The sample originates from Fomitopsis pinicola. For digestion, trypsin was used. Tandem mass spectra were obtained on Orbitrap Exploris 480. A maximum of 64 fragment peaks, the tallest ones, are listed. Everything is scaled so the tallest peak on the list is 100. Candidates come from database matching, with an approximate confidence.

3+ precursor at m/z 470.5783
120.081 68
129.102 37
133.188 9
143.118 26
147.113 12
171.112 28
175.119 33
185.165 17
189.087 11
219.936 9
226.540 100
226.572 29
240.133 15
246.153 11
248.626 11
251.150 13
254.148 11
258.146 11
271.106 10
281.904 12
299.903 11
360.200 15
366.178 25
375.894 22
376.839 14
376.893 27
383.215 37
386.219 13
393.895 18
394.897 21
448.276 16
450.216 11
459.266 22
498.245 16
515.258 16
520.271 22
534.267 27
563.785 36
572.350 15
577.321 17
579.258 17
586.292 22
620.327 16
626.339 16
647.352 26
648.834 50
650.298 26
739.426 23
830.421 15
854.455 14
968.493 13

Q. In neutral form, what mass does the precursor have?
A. 1408.713 Da, obtained as 3 × (m/z − 1.00728).

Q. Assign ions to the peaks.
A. 175.12 is y1, 251.15 is b2, 366.18 is b3, 450.22 is y3, 515.26 is y4-CH4SO, 534.27 is b5, 579.26 is y4, 586.29 is y5-CH4SO, 647.35 is b6, 650.30 is y5

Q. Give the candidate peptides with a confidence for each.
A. IHDPALLAEQM[Oxidation]R - very strong, 99%